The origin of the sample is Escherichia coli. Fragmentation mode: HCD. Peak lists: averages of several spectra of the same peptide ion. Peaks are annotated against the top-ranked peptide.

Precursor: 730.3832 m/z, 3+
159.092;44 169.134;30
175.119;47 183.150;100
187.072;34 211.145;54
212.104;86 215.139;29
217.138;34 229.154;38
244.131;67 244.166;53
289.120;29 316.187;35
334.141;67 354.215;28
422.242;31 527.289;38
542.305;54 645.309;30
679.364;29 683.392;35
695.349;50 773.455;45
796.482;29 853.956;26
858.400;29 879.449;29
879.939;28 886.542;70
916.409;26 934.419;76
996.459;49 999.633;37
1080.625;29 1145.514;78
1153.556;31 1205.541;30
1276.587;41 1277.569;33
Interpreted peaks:
  683.39 y6
  796.48 y7 +I
  1080.63 y10 +NGI
  853.96 y16++
  996.46 b9
  1205.54 b11-H2O
  159.09 immonium W
Match: APWQPDEATLNGIIHTQLGK
ID confidence: 0.90
Backbone bonds with an ion: 5 of 19; From protein: Intermembrane phospholipid transporter YhdP (yhdP, P46474); Organism: Escherichia coli; Stretches of unproven order: A1-Q4, P5-T9, N11-I13, H15-K20